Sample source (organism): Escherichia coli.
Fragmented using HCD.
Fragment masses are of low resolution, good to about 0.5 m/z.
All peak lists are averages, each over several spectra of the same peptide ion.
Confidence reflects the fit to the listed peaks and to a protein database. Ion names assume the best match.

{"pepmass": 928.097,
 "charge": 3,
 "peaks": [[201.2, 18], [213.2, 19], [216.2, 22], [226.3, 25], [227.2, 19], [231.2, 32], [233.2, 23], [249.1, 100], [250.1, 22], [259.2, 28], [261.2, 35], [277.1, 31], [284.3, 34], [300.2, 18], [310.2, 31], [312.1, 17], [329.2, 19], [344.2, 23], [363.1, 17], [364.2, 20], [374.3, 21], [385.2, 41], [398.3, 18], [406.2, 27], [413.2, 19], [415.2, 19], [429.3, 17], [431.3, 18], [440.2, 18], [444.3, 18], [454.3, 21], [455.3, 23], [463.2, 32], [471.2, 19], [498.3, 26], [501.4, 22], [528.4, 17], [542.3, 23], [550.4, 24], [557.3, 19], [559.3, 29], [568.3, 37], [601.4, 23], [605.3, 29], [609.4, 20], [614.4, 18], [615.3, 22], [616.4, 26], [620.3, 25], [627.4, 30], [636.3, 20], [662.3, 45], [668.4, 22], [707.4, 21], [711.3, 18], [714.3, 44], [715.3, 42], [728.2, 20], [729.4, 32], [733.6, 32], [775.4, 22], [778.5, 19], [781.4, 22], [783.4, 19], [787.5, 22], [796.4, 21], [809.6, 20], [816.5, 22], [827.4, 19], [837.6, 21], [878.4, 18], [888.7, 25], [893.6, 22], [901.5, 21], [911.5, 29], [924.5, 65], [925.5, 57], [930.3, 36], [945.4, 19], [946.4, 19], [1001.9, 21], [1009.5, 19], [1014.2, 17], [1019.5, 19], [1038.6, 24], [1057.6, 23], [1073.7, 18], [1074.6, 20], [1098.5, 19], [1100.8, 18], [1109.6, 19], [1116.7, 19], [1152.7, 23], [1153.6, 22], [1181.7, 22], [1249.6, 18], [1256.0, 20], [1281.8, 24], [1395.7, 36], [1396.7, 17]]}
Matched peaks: 284.3 y2 +HK, 385.2 y3 +T, 498.3 y4 +I, 627.4 y5 +E, 714.3 y6 +S, 827.4 y7 +L, 924.5 y8 +P, 1038.6 y9 +N, 1152.7 y10 +N, 1395.7 y12 +DQ, 1009.5 y17^2, 1073.7 y18^2 +Q, 259.2 b2 +E(pyro)F, 406.2 b3 +F, 463.2 b4 +G, 878.4 b8, 930.3 b16^2, 231.2 a2, 1396.7 y12 13C
ID: E(pyro)FFGSSQLSQFM(ox)DQNNPLSEITHK
Estimated probability: 0.99
Other contenders: n/a
Chemical formula: C122H180N32O41S | Calculated monoisotopic mass: 2781.2704 Da | Intensity explained: 23%